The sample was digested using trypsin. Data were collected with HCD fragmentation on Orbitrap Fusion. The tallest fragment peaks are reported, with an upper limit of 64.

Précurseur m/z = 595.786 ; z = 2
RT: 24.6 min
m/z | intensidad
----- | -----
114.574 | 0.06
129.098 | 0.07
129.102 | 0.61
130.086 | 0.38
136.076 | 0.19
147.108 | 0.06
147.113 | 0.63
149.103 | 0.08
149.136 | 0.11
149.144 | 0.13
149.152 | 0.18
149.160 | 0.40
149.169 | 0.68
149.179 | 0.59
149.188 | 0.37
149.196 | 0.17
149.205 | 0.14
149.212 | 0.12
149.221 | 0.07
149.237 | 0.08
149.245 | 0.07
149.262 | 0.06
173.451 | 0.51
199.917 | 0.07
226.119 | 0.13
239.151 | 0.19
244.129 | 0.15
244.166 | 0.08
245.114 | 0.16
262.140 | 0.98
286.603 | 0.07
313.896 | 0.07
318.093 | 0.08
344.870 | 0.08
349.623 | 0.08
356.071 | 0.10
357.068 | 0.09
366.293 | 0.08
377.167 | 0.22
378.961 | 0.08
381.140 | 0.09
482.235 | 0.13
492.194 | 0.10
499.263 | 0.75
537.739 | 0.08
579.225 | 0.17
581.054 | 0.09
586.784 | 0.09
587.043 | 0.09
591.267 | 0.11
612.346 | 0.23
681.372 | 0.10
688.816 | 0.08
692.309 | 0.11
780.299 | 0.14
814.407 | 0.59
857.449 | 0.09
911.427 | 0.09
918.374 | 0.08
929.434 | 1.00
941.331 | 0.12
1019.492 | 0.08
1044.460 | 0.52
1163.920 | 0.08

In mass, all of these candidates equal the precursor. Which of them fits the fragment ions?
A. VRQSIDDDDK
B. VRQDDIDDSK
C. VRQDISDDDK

Answer: C (VRQDISDDDK). The b and y ion matches total 7 for A, 4 for B and 11 for C.

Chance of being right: 99%
Peak identities: y1-18 (129.10) | y1-17 (130.09) | y1 (147.11) | b2-17 (239.15) | y2-18 (244.13) | y2-17 (245.11) | y2 (262.14) | int. SDD (318.09) | y3 (377.17) | b4-17 (482.24) | y4 (492.19) | b4 (499.26) | y9-17^2+ (537.74) | y5 (579.23) | prec-18^2+ (586.78) | b5 (612.35) | b6-18 (681.37) | y6 (692.31) | b7 (814.41) | b8-18 (911.43) | y8-17 (918.37) | b8 (929.43) | b9 (1044.46)